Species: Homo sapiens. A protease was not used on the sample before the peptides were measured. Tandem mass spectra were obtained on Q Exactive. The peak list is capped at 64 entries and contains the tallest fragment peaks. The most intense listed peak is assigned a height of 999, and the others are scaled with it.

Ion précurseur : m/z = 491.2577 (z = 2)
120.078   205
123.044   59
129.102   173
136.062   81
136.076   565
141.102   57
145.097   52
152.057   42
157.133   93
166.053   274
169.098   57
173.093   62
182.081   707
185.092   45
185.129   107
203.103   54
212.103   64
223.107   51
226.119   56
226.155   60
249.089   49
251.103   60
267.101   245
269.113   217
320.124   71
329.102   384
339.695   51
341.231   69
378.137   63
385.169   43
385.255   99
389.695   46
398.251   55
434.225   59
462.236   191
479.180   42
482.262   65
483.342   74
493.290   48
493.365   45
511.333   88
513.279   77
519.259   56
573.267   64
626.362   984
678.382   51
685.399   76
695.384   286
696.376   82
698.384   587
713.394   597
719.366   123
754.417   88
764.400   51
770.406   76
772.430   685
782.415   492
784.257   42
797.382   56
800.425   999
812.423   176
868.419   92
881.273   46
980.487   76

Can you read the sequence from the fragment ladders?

Charge 2+ and m/z 491.2577 put the neutral mass of the precursor at 980.501 Da.

y-ion ladder, read starting at the C-terminus, from H2O plus a proton (19.018):
y1 182.081: +163.063 = Y
y2 269.113: +87.032 = S
y(n) 797.382: +528.269 = unidentified residues
y(n) 868.419: +71.037 = A
Last y -> MH+ (whole peptide): 113.09 = L/I

The b series goes from the N-terminus, and its starting value is a proton (1.007):
b2 185.129: +184.122 = a gap consistent with A + L/I
b3 341.231: +156.102 = R
b4 398.251: +57.020 = G
b5 511.333: +113.082 = L/I
b6 626.362: +115.029 = D
b7 713.394: +87.032 = S
b8 800.425: +87.031 = S
Delta (MH+ - H2O - last b): 163.07 = Y

It matches LARGIDSSY, which is 980.493 Da by calculation. The masses do not tell L from I, so that choice is not read from the ladders.

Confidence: 0.99
Assigned peaks: 136.076 = immonium Y, 157.133 = a2, 182.081 = y1, 185.129 = b2, 251.103 = y2-H2O, 269.113 = y2, 341.231 = b3, 398.251 = b4, 483.342 = a5, 511.333 = b5, 626.362 = b6, 685.399 = a7, 695.384 = b7-H2O, 713.394 = b7, 772.430 = a8, 782.415 = b8-H2O, 797.382 = y7, 800.425 = b8, 868.419 = y8